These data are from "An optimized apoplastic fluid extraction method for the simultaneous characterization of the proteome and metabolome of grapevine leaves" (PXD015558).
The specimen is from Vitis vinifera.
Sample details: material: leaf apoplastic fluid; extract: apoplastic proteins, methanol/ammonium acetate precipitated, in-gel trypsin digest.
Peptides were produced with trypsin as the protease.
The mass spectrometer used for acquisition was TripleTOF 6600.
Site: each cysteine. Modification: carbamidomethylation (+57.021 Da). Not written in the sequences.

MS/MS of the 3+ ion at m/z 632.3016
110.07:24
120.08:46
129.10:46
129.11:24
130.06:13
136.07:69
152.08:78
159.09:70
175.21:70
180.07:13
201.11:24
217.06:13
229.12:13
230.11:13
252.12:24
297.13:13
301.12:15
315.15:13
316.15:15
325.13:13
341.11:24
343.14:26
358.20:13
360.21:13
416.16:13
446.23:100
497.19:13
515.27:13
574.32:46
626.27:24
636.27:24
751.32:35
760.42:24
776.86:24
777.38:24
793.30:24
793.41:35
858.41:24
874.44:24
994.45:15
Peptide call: [Acetyl]-HYTAYDLDNWKGVDR
P(correct): 80%
Next best: none found
Precursor neutral mass: 1893.883 Da
Peak identities: 110.07 imm H | 136.07 imm Y | 152.08 a1 | 159.09 imm W | 180.07 b1 | 229.12 int(DL) | 301.12 int(NW) | 315.15 a2 | 325.13 b2-H2O | 343.14 b2 | 446.23 y4 | 497.19 b4-H2O | 574.32 y5 | 626.27 parent-H2O+++ | 760.42 y6 | 776.86 y13++ | 777.38 y13++ M+1 | 793.30 b6 | 858.41 y14++ | 874.44 y7